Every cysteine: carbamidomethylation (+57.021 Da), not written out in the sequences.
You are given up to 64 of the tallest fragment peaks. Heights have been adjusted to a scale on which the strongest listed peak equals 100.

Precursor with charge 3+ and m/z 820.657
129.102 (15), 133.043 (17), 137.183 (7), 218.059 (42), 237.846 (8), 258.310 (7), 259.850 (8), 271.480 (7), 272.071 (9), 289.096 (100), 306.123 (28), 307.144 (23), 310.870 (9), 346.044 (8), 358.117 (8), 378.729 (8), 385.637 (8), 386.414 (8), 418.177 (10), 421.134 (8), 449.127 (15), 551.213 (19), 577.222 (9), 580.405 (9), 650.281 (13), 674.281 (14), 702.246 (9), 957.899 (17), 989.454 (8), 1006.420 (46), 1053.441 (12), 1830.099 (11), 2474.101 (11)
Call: CGACPPGYSGDGVECKDVDECK
Confidence: 90%
Modifications: only the fixed ones
Monoisotopic mass: 2458.9498 Da
Intensity explained: 65%
Bond coverage: 8 of 21
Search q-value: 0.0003
Precursor neutral mass: 2458.949 Da
Order not fixed by the main ion series: C1-G2, P6-E14, C15-D17, D19-E20, C21-K22
Peak labels: 129.102 (y1-H2O) | 133.043 (a1) | 218.059 (b2) | 289.096 (b3) | 307.144 (y2) | 418.177 (y3-H2O) | 421.134 (a4) | 449.127 (b4) | 551.213 (y4) | 577.222 (int PGYSGD) | 650.281 (y5) | 957.899 (y17++) | 1006.420 (y18++) | 1053.441 (y8)

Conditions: Cleaved with trypsin. Instrument: Q Exactive.